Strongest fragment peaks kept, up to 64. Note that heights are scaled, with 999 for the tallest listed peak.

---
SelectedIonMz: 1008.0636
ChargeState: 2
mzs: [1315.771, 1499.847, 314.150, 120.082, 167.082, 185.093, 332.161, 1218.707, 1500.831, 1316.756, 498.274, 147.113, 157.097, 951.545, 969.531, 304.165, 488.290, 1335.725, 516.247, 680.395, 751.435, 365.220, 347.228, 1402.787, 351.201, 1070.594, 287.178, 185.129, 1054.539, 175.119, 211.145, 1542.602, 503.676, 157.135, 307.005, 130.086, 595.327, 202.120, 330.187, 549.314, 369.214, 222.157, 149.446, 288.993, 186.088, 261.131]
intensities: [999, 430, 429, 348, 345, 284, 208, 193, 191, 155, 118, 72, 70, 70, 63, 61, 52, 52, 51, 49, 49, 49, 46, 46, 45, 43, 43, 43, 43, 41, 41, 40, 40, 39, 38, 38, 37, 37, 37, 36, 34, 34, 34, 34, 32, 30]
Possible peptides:
  LAPSFPSPPAVSIASFVTVK 99%
Formula: C96H151N21O26 | Mass error: -0.6 ppm | Share of listed intensity explained: 79% | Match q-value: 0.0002 | Species: Homo sapiens
Assignments: 147.113 = y1; 347.228 = y3; 680.395 = y6; 751.435 = y7; 951.545 = y9; 1218.707 = y12; 1315.771 = y13; 1402.787 = y14; 1499.847 = y15; 185.129 = b2; 369.214 = b4; 1335.725 = b14; 130.086 = y1-NH3; 351.201 = b4-H2O; 498.274 = b5-H2O; 595.327 = b6-H2O; 157.135 = a2; 157.097 = internal-PS-CO; 167.082 = internal-PS-H2O; 185.093 = internal-PS; 314.150 = internal-PSF-H2O; 332.161 = internal-PSF; 365.220 = internal-PPAV; 516.247 = internal-PSFPS; 120.082 = imm(F)

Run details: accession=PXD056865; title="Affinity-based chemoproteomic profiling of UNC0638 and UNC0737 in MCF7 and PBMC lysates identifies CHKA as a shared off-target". Organism(s): Homo sapiens. Sample conditions: strain: MCF7; material: whole cell lysate; extract: affinity pull-down on immobilised UNC0965 (biotinylated UNC0638). Digestion protease: trypsin. MS/MS acquired on Q Exactive. The peak lists were processed by MaxQuant, which moves fragments of known charge to their 1+ m/z.